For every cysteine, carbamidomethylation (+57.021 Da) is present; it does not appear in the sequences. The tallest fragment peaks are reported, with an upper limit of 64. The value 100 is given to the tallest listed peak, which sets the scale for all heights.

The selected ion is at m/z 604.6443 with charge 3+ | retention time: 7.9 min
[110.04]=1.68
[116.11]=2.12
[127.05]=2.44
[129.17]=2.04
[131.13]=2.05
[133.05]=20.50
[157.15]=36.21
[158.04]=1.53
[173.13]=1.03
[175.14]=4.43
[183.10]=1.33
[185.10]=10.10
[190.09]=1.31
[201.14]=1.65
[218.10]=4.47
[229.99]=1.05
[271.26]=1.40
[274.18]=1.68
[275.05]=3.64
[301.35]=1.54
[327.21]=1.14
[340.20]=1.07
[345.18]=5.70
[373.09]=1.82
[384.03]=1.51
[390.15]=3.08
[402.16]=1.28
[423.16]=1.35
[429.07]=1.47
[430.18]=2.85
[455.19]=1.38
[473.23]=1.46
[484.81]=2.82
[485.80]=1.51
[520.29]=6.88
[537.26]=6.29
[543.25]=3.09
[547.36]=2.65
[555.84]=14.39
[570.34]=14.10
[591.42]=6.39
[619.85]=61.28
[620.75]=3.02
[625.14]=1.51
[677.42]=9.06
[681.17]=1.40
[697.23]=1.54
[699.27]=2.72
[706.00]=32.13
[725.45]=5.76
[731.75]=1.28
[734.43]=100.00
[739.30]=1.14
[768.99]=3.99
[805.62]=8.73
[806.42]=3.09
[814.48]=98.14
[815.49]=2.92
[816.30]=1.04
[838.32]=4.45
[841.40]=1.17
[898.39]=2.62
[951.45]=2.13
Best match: ALCGGDGAAALREPGAGLR
How sure: confident
Alternatives: none in contention
Formula: C74H126N26O25S
Calculated monoisotopic mass: 1810.9108 Da
Measured neutral mass: 1810.911 Da
Stretches of unproven order: A1-L2, C3-G4, L11-E13, P14-L18
Explained peaks: 175.14 is y1, 570.34 is y6, 484.81 is y9++, 520.29 is y10++, 555.84 is y11++, 591.42 is y12++, 619.85 is y13++, 677.42 is y14++, 706.00 is y15++, 814.48 is y17++, 185.10 is b2, 805.62 is y17-H2O++, 157.15 is a2 or y1-H2O, 734.43 is y16++ or b16++

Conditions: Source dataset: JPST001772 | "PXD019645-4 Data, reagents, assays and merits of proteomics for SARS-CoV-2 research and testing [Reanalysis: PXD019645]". Cleavage enzyme: trypsin. The measurements were made on Orbitrap Fusion Lumos. Fragment masses are of low resolution, good to about 0.5 m/z.